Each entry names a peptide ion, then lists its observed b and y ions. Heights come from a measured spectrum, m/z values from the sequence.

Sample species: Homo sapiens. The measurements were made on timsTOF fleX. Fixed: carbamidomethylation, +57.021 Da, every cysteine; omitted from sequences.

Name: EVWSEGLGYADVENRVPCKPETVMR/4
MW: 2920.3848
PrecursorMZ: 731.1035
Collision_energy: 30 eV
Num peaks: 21
229.118 36 b2
415.198 38 b3
510.752 15 y8²⁺
559.278 38 y9²⁺
631.272 28 b5
635.318 100 y5
686.863 57 y11²⁺
688.294 30 b6
732.371 53 y6
743.885 39 y12²⁺
801.378 65 b7
808.406 43 y13²⁺
858.399 35 b8
860.466 21 y7
915.453 42 y15²⁺
950.972 28 y16²⁺
1032.504 41 y17²⁺
1061.014 36 y18²⁺
1117.549 45 y9
1117.556 14 y19²⁺
1372.719 6 y11

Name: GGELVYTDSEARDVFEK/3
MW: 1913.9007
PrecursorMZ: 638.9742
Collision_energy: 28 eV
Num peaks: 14
276.155 24 y2
357.177 19 b4
423.224 20 y3
456.245 4 b5
522.292 23 y4
540.770 27 y9²⁺
598.283 23 y10²⁺
648.807 27 y11²⁺
730.339 63 y12²⁺
779.873 100 y13²⁺
836.415 32 y14²⁺
864.457 12 y7
900.936 10 y15²⁺
1296.607 11 y11

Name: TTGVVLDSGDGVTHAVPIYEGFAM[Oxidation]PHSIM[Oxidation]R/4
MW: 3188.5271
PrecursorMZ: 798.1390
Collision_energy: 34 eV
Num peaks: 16
260.124 50 b3
359.193 23 b4
458.261 56 b5
522.270 57 y4
571.345 73 b6
654.297 58 y11²⁺
705.847 53 b15²⁺
735.829 10 y12²⁺
756.382 36 y6
773.404 50 b8
803.907 100 b17²⁺
840.897 27 y14²⁺
890.431 88 y15²⁺
945.452 81 b10
1123.048 79 y20²⁺
1310.102 43 y24²⁺

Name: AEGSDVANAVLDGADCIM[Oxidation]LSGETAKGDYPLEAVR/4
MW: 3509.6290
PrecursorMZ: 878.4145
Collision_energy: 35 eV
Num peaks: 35
345.140 53 b4
424.237 49 y7²⁺
460.167 28 b5
559.236 54 b6
587.351 33 y5
630.273 40 b7
660.351 46 y12²⁺
684.404 59 y6
724.873 41 y13²⁺
744.316 39 b8
753.383 28 y14²⁺
796.899 79 y15²⁺
815.353 80 b9
847.467 36 y7
853.441 46 y16²⁺
914.421 100 b10
926.959 54 y17²⁺
962.494 17 y8
983.501 54 y18²⁺
1019.516 32 y9
1027.505 39 b11
1063.516 37 y19²⁺
1121.030 26 y20²⁺
1142.532 34 b12
1156.548 44 y21²⁺
1185.059 37 y22²⁺
1199.554 48 b13
1242.573 35 y23²⁺
1270.591 45 b14
1299.115 31 y24²⁺
1332.592 8 b27²⁺
1348.649 14 y25²⁺
1385.618 19 b15
1414.124 29 b28²⁺
1545.649 15 b16

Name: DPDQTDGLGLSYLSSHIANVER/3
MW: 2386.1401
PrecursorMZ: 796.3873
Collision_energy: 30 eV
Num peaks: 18
328.114 98 b3
456.173 73 b4
517.273 40 y4
557.220 31 b5
563.304 13 y10²⁺
672.247 98 b6
773.405 47 y14²⁺
829.947 60 y15²⁺
838.453 53 y7
858.457 100 y16²⁺
900.426 62 b17²⁺
915.971 85 y17²⁺
966.495 53 y18²⁺
1012.458 28 b10
1012.517 57 y9
1030.524 38 y19²⁺
1088.037 44 y20²⁺
1549.702 10 b15

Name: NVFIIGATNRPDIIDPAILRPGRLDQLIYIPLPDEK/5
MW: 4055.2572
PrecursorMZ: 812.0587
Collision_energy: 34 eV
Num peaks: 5
361.187 79 b3
474.271 53 b4
488.235 33 y4
698.372 33 y6
820.444 100 b15²⁺

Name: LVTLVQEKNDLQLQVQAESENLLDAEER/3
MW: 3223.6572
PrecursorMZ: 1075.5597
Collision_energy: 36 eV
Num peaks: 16
619.268 85 y5
732.352 39 y6
752.350 83 y13²⁺
783.461 23 b7
845.436 54 y7
861.493 49 b15²⁺
986.485 74 y17²⁺
1069.079 62 b19²⁺
1088.522 33 y9
1175.554 54 y10
1190.621 45 b21²⁺
1247.163 100 b22²⁺
1253.710 53 b11
1303.705 49 b23²⁺
1304.596 9 y11
1396.737 54 b25²⁺

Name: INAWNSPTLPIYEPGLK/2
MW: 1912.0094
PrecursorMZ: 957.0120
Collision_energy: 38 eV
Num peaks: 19
299.171 24 b3
414.271 39 y4
485.251 66 b4
543.314 29 y5
599.294 38 b5
686.326 34 b6
706.377 29 y6
783.378 12 b7
819.461 13 y7
884.426 5 b8
916.514 100 y8
997.510 12 b9
1029.598 29 y9
1207.647 16 b11
1227.698 41 y11
1314.730 34 y12
1370.710 46 b12
1428.773 11 y13
1499.753 23 b13

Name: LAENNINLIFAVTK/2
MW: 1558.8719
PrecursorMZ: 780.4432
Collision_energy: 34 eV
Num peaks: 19
248.160 44 y2
314.171 34 b3
347.229 14 y3
418.266 34 y4
428.214 26 b4
542.257 34 b5
565.334 59 y5
655.341 50 b6
678.419 32 y6
769.384 37 b7
791.503 28 y7
882.468 30 b8
905.545 100 y8
995.552 34 b9
1018.630 50 y9
1132.672 7 y10
1246.715 21 y11
1312.726 7 b12
1375.758 12 y12

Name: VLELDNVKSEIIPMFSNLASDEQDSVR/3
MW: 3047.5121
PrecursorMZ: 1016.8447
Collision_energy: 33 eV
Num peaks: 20
274.187 56 y2
455.286 75 b4
660.805 71 y12²⁺
677.385 85 b12²⁺
684.356 60 b6
733.348 40 y6
783.425 30 b7
848.374 33 y7
848.386 56 y15²⁺
911.520 33 b8
935.406 51 y8
965.503 100 b17²⁺
1006.444 77 y9
1022.045 57 b18²⁺
1057.564 75 b19²⁺
1101.080 69 b20²⁺
1158.593 48 b21²⁺
1240.678 21 b11
1353.762 11 b12
1467.671 45 y13

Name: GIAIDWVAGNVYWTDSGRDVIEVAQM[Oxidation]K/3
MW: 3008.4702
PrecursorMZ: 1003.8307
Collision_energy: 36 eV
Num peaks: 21
242.150 31 b3
470.261 51 b5
493.244 90 y4
592.312 42 y5
656.340 57 b6
674.848 79 y12²⁺
721.355 62 y6
755.409 31 b7
826.446 61 b8
834.439 100 y7
875.925 52 y15²⁺
883.467 30 b9
957.457 58 y16²⁺
997.510 69 b10
1092.523 82 y19²⁺
1096.579 71 b11
1128.042 52 y20²⁺
1177.576 91 y21²⁺
1261.657 44 y11
1270.616 65 y22²⁺
1328.129 65 y23²⁺

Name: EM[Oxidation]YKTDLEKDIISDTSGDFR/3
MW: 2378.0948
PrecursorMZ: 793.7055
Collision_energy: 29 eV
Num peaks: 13
322.187 56 y2
581.268 64 y5
635.287 66 b10²⁺
682.315 61 y6
691.829 84 b11²⁺
748.371 47 b12²⁺
797.342 34 y7
849.401 65 b14²⁺
884.374 39 y8
970.484 51 y17²⁺
997.458 52 y9
1029.465 100 b18²⁺
1052.016 82 y18²⁺